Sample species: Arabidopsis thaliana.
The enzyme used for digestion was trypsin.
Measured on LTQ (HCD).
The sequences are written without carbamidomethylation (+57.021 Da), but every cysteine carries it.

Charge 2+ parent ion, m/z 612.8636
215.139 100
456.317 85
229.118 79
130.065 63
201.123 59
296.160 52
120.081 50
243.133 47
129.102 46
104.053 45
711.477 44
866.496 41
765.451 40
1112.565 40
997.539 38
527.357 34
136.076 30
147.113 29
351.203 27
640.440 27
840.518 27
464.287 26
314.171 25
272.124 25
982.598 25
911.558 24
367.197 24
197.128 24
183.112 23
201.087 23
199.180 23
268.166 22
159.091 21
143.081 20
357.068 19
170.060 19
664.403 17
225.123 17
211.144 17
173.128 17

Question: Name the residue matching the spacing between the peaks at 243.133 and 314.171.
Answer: gap=71.038; residue=alanine (A); residue mass=71.037

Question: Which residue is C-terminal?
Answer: Lysine, i.e. K.

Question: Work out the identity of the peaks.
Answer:
y1: 147.113
y4: 456.317
y5: 527.357
y6: 640.440
y7: 711.477
y8: 840.518
y9: 911.558
y10: 982.598
b2: 243.133
b3: 314.171
y1-H2O: 129.102
b2-H2O: 225.123
b3-H2O: 296.160
b4-H2O: 367.197
a2: 215.139
int(AAE): 272.124

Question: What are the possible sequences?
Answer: ELAAEALAPLVK (confidence 99%)
Probable second peptide in the scan: IDMTTTVLGFK [z=2] - b2 229.118, y3 351.203, y4 464.287, y6 664.403, y7 765.451, y8 866.496, y9 997.539, y10 1112.565